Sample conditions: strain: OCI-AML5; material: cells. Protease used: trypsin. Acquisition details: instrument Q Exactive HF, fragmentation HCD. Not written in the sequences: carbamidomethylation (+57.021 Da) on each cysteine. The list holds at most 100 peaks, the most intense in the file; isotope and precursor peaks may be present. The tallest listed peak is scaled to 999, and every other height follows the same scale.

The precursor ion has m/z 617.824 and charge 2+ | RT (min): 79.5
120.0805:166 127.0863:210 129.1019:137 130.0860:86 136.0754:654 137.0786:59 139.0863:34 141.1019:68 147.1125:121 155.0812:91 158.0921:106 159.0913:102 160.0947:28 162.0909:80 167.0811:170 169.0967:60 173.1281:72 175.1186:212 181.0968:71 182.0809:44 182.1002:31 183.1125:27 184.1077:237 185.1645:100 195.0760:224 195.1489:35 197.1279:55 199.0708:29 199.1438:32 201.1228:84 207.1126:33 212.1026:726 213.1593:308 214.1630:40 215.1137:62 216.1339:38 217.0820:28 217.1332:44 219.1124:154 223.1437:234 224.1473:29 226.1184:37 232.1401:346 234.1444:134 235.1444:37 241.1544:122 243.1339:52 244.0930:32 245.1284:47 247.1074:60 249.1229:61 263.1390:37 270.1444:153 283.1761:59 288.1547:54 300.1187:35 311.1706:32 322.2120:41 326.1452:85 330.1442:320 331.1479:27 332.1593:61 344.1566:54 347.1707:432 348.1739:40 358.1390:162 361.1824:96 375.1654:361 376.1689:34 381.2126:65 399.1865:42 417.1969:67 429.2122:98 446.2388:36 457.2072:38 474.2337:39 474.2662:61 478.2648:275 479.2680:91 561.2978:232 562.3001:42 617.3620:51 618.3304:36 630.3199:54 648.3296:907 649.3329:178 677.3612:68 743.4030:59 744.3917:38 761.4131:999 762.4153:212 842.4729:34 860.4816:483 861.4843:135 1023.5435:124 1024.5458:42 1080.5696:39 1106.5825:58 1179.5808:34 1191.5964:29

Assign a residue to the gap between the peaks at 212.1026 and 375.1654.
The two peaks differ by 163.0628; this matches tyrosine (Y), residue mass 163.0633.

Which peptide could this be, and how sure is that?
{"[Delta:H(2)C(2)]-QGYVLSSIEGR": "90%"}

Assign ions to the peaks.
m/z 127.0863: a1
m/z 136.0754: immonium Y
m/z 137.0786: immonium Y M+1
m/z 155.0812: b1
m/z 158.0921: y1-NH3
m/z 173.1281: int(LS-CO)
m/z 175.1186: y1
m/z 183.1125: int(LS-H2O)
m/z 184.1077: a2
m/z 185.1645: int(VL-CO)
m/z 195.0760: b2-NH3
m/z 201.1228: int(LS)
m/z 212.1026: b2
m/z 213.1593: int(VL)
m/z 214.1630: int(VL) M+1
m/z 215.1137: y2-NH3
m/z 232.1401: y2
m/z 235.1444: int(YV-CO)
m/z 243.1339: int(IE)
m/z 263.1390: int(YV)
m/z 270.1444: int(LSS-H2O)
m/z 288.1547: int(LSS)
m/z 344.1566: y3-NH3
m/z 347.1707: a3
m/z 348.1739: a3 M+1
m/z 358.1390: b3-NH3
m/z 361.1824: y3
m/z 375.1654: b3
m/z 376.1689: b3 M+1
m/z 381.2126: y7++
m/z 417.1969: int(SSIE)
m/z 446.2388: a4
m/z 457.2072: b4-NH3
m/z 474.2337: b4
m/z 474.2662: y4
m/z 561.2978: y5
m/z 562.3001: y5 M+1
m/z 630.3199: y6-H2O
m/z 648.3296: y6
m/z 649.3329: y6 M+1
m/z 743.4030: y7-H2O
m/z 744.3917: y7-NH3
m/z 761.4131: y7
m/z 762.4153: y7 M+1
m/z 842.4729: y8-H2O
m/z 860.4816: y8
m/z 861.4843: y8 M+1
m/z 1023.5435: y9
m/z 1024.5458: y9 M+1
m/z 1080.5696: y10

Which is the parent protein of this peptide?
Mitotic checkpoint protein BUB3 (BUB3, O43684), residues 192 to 202.